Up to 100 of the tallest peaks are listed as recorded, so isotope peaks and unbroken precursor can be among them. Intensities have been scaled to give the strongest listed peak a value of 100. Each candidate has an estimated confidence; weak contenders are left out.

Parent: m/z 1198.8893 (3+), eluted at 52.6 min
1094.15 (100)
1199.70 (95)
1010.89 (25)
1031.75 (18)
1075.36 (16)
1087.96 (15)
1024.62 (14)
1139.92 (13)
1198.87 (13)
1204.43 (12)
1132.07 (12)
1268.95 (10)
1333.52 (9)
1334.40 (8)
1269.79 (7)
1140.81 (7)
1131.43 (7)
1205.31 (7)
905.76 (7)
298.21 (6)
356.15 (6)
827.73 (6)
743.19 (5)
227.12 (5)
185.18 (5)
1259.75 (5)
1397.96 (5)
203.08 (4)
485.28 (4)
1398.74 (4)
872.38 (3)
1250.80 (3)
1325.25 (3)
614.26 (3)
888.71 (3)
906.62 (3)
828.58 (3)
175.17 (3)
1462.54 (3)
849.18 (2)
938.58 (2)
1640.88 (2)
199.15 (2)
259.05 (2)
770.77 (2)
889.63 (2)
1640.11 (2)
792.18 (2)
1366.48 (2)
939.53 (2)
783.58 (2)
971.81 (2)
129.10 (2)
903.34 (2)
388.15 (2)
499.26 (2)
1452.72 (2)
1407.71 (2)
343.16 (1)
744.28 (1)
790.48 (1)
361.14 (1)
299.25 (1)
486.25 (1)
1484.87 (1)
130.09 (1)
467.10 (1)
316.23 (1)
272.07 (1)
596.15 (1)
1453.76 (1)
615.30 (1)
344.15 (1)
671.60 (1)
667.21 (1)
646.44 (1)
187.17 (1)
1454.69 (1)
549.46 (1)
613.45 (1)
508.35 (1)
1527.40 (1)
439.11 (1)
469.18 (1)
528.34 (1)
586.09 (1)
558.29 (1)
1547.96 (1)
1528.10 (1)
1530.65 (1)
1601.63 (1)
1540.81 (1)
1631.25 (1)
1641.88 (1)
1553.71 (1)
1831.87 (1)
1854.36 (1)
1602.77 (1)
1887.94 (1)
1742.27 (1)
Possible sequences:
* TTIPEEEEEEEEEPIGVAVEEERFHQQ(+0.98)GAPR (45%)
* TTIPEEEEEEEEEPIGVAVEEERFHQ(+0.98)QGAPR (45%)
The site of the modification is ambiguous.
Source protein: Lamin-B1 (Lmnb1, P14733); Taxon: Mus musculus; Neutral mass: 3593.646 Da
Peak labels (first sequence): 1094.15 [y28+++], 1010.89 [y18++], 1075.36 [y19++], 1087.96 [y28-H2O+++], 1139.92 [y20++], 1204.43 [y21++], 1268.95 [y22++], 1333.52 [y23++], 905.76 [y16++], 298.21 [b3-H2O], 743.19 [y12++], 185.18 [b2-H2O], 1397.96 [y24++], 203.08 [b2], 1462.54 [y25++], 1640.11 [y28++]

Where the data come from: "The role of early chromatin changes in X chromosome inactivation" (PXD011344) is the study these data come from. The sample originates from Mus musculus. Sample details: strain: TX1072 female embryonic stem cell line or derived clone; material: embryonic stem cell nuclear extract; extract: anti-FLAG immunoprecipitation, on-bead digest. Enzyme: trypsin. Peptides were fragmented with HCD and the spectra were recorded on Orbitrap Fusion. MS2 resolution: low (0.5 m/z tolerance).